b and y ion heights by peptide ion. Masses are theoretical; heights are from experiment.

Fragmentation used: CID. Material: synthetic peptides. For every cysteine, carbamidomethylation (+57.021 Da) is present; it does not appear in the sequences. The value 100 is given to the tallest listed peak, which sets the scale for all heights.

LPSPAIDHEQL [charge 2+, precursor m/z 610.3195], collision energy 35
553.777;100 y10^2+, 544.772;82 b10^2+
922.463;48 y8, 1009.495;29 y9
505.251;25 y9^2+, 641.289;20 y5
960.479;20 b9, 298.176;16 b3
461.735;15 y8^2+, 754.373;14 y6
579.350;13 b6, 831.436;12 b8
526.262;10 y4, 211.144;8 b2
694.377;8 b7, 825.410;6 y7
466.266;6 b5, 480.743;6 b9^2+
260.160;4 y2, 1106.548;4 y10
395.229;2 b4, 389.203;2 y3
1088.537;2 b10, 416.222;2 b8^2+
413.209;1 y7^2+, 321.148;1 y5^2+

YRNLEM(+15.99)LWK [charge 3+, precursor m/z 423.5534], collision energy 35
593.312;100 y4, 338.674;88 b5^2+
412.192;77 b6^2+, 446.276;41 y3
547.299;32 b4, 434.215;22 b3
333.192;21 y2, 297.159;20 y4^2+
561.774;19 b8^2+, 722.354;18 y5
676.341;15 b5, 468.734;11 b7^2+
274.153;10 b4^2+, 553.295;9 y8^2+
147.113;8 y1, 361.681;7 y5^2+
823.377;3 b6, 320.172;3 b2
475.244;3 y7^2+, 936.461;2 b7
223.642;1 y3^2+, 217.611;1 b3^2+
835.438;1 y6

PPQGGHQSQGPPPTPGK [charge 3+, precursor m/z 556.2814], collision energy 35
750.414;100 y8, 487.726;92 b10^2+
301.187;82 y3, 574.273;75 b6
693.393;72 y7, 683.829;70 b14^2+
459.215;68 b9^2+, 351.670;55 b7^2+
395.186;41 b8^2+, 785.392;40 y16^2+
596.340;37 y6, 347.200;35 y7^2+
974.444;25 b10, 965.505;23 y10
536.252;21 b11^2+, 547.285;20 y11^2+
702.332;19 b7, 878.473;17 y9
760.866;17 b16^2+, 584.778;15 b12^2+
732.355;14 b15^2+, 789.364;12 b8
483.256;11 y10^2+, 917.422;11 b9
499.287;10 y5, 204.134;9 y2
402.235;6 y4, 323.171;6 b3
672.836;6 y14^2+, 380.193;5 b4
439.740;5 y9^2+, 298.674;5 y6^2+
195.113;4 b2, 287.640;4 b6^2+
1071.497;4 b11, 375.711;3 y8^2+
437.214;3 b5, 736.866;3 y15^2+
615.815;3 y12^2+, 633.305;3 b13^2+
1093.564;1 y11, 1287.644;1 y13
250.147;1 y5^2+, 1366.650;1 b14

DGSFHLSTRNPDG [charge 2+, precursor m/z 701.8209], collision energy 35
746.343;100 y7, 644.307;89 y12^2+
859.427;68 y8, 664.305;55 b12^2+
657.299;48 b6, 498.746;46 y9^2+
606.791;37 b11^2+, 544.215;30 b5
558.263;25 y5, 558.265;25 b10^2+
659.311;21 y6, 1115.523;21 b10
996.486;20 y9, 572.281;14 y10^2+
288.119;12 y3, 1001.480;11 b9
615.797;10 y11^2+, 744.331;10 b7
501.244;5 b9^2+, 402.162;5 y4
845.379;3 b8, 260.088;2 b3
1212.576;2 b11, 1143.554;2 y10
430.217;1 y8^2+, 407.156;1 b4
423.193;1 b8^2+, 329.153;1 b6^2+
330.159;1 y6^2+, 1230.586;1 y11
1327.603;1 b12

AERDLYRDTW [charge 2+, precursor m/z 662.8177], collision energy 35
510.249;100 b8^2+, 562.778;43 y8^2+
472.215;26 b4, 853.420;25 y6
560.773;12 b9^2+, 968.447;11 y7
452.735;10 b7^2+, 748.362;8 b6
740.336;7 y5, 577.273;5 y4
357.188;5 b3, 585.299;4 b5
627.299;4 y9^2+, 306.145;3 y2
205.097;2 y1, 1120.538;2 b9
201.087;1 b2, 1019.490;1 b8
427.214;1 y6^2+, 293.153;1 b5^2+
421.172;1 y3, 904.464;1 b7
1124.548;1 y8

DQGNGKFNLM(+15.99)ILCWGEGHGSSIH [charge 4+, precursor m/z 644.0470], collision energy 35
726.838;100 y13^2+, 800.356;90 y14^2+
670.296;86 y12^2+, 613.754;69 y11^2+
244.093;36 b2, 561.256;35 b10^2+
823.369;26 y8, 754.355;19 b13^2+
861.385;19 b8, 609.615;17 y16^3+
617.798;17 b11^2+, 600.274;16 b6
777.365;13 y21^3+, 701.336;13 y18^3+
856.898;13 y15^2+, 484.894;13 y13^3+
880.391;11 y9, 674.340;11 b12^2+
415.157;11 b4, 974.469;10 b9
694.327;10 y7, 500.246;9 y5
487.738;9 b9^2+, 440.699;9 y9^2+
987.453;8 y17^2+, 769.009;8 b21^3+
747.342;7 b7, 301.114;7 b3
1066.470;6 y10, 940.427;5 b16^2+
658.638;5 y17^3+, 347.667;5 y7^2+
739.998;5 b20^3+, 806.704;5 b22^3+
319.156;4 y6^2+, 1080.012;4 y19^2+
412.188;4 y8^2+, 847.395;4 b14^2+
472.179;4 b5, 356.162;3 y10^3+
356.193;3 y3, 374.175;3 b7^2+
409.505;3 y11^3+, 913.919;3 y16^2+
1121.504;3 b10, 443.225;3 y4
431.196;3 b8^2+, 875.906;2 b15^2+
1226.501;2 y11, 1234.589;2 b11
1037.467;2 b18^2+, 269.161;1 y2
213.107;1 y6^3+, 300.640;1 b6^2+
1109.494;1 b20^2+, 1153.010;1 b21^2+
1347.673;1 b12, 1051.501;1 y18^2+
968.938;1 b17^2+, 275.128;1 y8^3+
1209.552;1 b22^2+, 1339.585;1 y12
294.135;1 y9^3+, 637.305;1 y6
250.627;1 y5^2+, 1165.544;1 y21^2+
1229.573;1 y22^2+, 232.114;1 y7^3+
1452.669;1 y13, 1693.782;1 b14
222.116;1 y4^2+

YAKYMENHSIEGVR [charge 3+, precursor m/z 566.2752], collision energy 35
667.812;100 y11^2+, 731.859;72 y12^2+
660.367;58 y6, 456.238;28 y8^2+
519.229;28 b8^2+, 573.336;26 y5
767.378;25 y13^2+, 586.280;23 y10^2+
460.251;22 y4, 399.217;16 y7^2+
786.349;16 b6, 331.209;15 y3
526.266;15 b4, 520.760;14 y9^2+
683.808;9 b11^2+, 274.187;9 y2
235.108;8 b2, 761.853;7 b13^2+
363.203;7 b3, 797.426;6 y7
900.392;6 b7, 657.307;5 b5
619.287;5 b10^2+, 175.119;5 y1
911.469;3 y8, 450.700;2 b7^2+
329.157;2 b5^2+, 1037.451;1 b8
1171.552;1 y10, 287.171;1 y5^2+
1040.512;1 y9, 263.637;1 b4^2+
182.105;1 b3^2+, 1334.616;1 y11

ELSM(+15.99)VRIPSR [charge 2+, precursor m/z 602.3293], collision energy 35
537.808;100 y9^2+, 359.204;37 y3
472.288;28 y4, 1029.540;18 b9
845.455;17 b7, 175.119;11 y1
732.371;10 b6, 364.232;8 y6^2+
481.266;7 y8^2+, 576.270;6 b5
727.457;6 y6, 515.273;3 b9^2+
243.134;3 b2, 471.758;3 b8^2+
942.508;3 b8, 1074.609;3 y9
330.166;2 b3, 628.389;2 y5
961.525;2 y8, 477.201;2 b4
262.151;2 y2, 423.231;2 b7^2+
874.493;2 y7, 314.698;2 y5^2+

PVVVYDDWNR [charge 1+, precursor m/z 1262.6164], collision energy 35
590.268;100 y4, 475.241;87 y3
788.383;12 b7, 673.356;11 b6
1088.505;8 b9, 974.462;8 b8
1066.495;8 y8, 967.427;7 y7
705.295;6 y5, 868.358;6 y6
1165.564;5 y9, 558.329;4 b5
395.265;3 b4

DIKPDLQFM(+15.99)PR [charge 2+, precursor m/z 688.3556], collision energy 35
1019.498;100 y8, 630.842;52 y10^2+
574.300;33 y9^2+, 510.253;9 y8^2+
807.418;8 y6, 566.276;5 y4
569.293;4 b5, 922.445;3 y7
694.334;2 y5, 272.172;2 y2
454.266;2 b4, 810.436;1 b7
1147.593;1 y9, 419.207;1 y3
1104.539;1 b9, 357.213;1 b3
552.773;1 b9^2+, 957.504;1 b8
682.377;1 b6, 404.213;1 y6^2+
601.300;1 b10^2+, 479.256;1 b8^2+
461.726;1 y7^2+, 229.118;1 b2
347.671;1 y5^2+, 1201.592;1 b10
285.150;1 b5^2+

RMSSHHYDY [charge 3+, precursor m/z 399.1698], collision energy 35
507.714;100 b8^2+, 182.081;17 y1
368.669;16 b6^2+, 450.201;6 b7^2+
297.108;4 y2, 599.272;3 b5
300.140;2 b5^2+, 375.181;2 b3
367.648;2 y5^2+, 520.201;2 y8^2+
462.213;2 b4, 454.680;1 y7^2+
460.171;1 y3, 411.164;1 y6^2+
299.119;1 y4^2+, 288.149;1 b2
597.230;1 y4, 736.331;1 b6
734.289;1 y5, 821.321;1 y6
908.353;1 y7

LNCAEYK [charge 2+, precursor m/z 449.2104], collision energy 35
670.286;100 y5, 310.176;51 y2
228.134;31 b2, 784.329;30 y6
510.256;23 y4, 588.245;19 b5
388.165;12 b3, 439.219;9 y3
147.113;5 y1, 392.668;5 y6^2+
335.647;4 y5^2+, 751.308;4 b6
459.202;2 b4